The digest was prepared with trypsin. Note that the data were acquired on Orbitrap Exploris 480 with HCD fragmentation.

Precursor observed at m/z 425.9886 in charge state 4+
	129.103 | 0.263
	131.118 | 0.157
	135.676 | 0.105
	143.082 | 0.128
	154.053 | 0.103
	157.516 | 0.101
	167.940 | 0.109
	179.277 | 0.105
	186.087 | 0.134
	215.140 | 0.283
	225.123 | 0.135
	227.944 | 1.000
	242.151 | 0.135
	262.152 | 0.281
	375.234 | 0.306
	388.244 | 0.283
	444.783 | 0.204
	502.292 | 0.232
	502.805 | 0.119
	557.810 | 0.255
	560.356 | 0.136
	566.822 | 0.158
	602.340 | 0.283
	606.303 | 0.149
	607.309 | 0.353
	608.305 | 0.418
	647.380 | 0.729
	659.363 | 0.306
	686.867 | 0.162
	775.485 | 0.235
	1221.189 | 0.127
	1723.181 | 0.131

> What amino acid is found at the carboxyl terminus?
Residue: arginine (R).

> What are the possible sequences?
{"LQAANAEDIKSGKLSR": "99%"}

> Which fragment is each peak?
internal AA 143.082
internal AN 186.087
b(2)-NH3 225.123
b(2) 242.151
y(2) 262.152
y(3) 375.234
y(7)^2 388.244
y(8)^2 444.783
y(9)^2 502.292
y(10)-H2O^2 557.810
y(5) 560.356
y(10)^2 566.822
y(11)^2 602.340
y(6) 647.380
y(12)^2 659.363
y(7) 775.485

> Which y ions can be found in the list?
y2, y3, y5, y6, y7, y8, y9, y10, y11 and y12.